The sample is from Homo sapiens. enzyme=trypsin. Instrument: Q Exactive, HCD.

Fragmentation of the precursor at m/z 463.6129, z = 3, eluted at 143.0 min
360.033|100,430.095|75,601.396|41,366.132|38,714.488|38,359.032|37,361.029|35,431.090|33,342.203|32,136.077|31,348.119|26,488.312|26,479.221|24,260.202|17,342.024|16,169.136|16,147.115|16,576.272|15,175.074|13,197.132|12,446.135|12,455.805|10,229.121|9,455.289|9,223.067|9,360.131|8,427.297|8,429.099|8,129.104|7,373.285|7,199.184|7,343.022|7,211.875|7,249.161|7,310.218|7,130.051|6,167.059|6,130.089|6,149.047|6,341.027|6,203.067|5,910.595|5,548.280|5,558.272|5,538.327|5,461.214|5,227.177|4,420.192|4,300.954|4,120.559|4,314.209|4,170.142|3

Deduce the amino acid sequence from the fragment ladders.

Precursor m/z 463.6129 at 3+ works out to 1387.817 Da neutral mass.

y ions: C-terminus first, starting mass water plus a proton (19.018):
y1 147.115: +128.097 = K
y2 260.202: +113.087 = L/I
y3 373.285: +113.083 = L/I
y4 488.312: +115.027 = D
y5 601.396: +113.084 = L/I
y6 714.488: +113.092 = L/I
y8 910.595: +196.107 = maybe P + V; order not shown
Final y -> MH+: 478.23 = a gap, not read here

b ions read from the N-terminal end; the starting point is a proton (1.007):
b2 203.067: +202.060 = maybe A + M, or D + S; order not shown
b3 366.132: +163.065 = Y
b4 479.221: +113.089 = L/I
b5 576.272: +97.051 = P

The complement of y 714.488 lies 99.07 from b 576.272: V

These singly charged ions give only part of the sequence: [202.060]YLPVLLDLLK. I and L are not distinguished.

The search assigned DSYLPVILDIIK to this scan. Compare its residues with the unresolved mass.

The gap of 202.060 is DS, calculated 202.059.
Whole peptide: calculated 1387.796 Da, measured 1387.817.

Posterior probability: 0.99
Matched peaks:
147.115	y1
260.202	y2
373.285	y3
488.312	y4
601.396	y5
714.488	y6
910.595	y8
455.805	y8 2+
203.067	b2
366.132	b3
479.221	b4
576.272	b5
129.104	y1-H2O
130.089	y1-NH3
348.119	b3-H2O
461.214	b4-H2O
558.272	b5-H2O
175.074	a2
548.280	a5
310.218	LPV internal
342.203	ILD internal
455.289	ILDI internal
538.327	PVILD internal
136.077	imm. Y